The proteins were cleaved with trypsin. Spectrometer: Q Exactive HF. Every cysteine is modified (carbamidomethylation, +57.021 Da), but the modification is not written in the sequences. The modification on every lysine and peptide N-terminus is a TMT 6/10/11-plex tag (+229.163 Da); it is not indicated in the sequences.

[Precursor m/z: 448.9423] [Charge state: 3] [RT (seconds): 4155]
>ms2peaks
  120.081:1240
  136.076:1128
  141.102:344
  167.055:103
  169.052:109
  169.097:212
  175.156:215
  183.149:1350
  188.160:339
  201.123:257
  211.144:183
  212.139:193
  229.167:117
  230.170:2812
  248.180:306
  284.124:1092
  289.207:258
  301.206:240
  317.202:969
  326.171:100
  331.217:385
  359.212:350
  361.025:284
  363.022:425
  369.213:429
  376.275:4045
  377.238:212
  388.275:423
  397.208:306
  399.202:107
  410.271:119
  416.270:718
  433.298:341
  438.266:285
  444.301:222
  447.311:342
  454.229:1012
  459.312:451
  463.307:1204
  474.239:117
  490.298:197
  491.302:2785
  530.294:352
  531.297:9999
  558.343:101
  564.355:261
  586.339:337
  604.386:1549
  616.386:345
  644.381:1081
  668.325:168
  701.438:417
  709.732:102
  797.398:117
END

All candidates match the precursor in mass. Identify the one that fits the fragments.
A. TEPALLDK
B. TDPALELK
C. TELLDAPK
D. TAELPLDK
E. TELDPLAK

The answer is TAELPLDK, option D. Totals of matched b and y ions: 4 for A, 2 for B, 2 for C, 7 for D and 3 for E.

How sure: 99%
Peaks accounted for:
376.275	y1
491.302	y2
604.386	y3
701.438	y4
331.217	b1
531.297	b3
644.381	b4
616.386	a4
183.149	internal LP-CO
211.144	internal LP
326.171	internal PLD
230.170	cleaved tag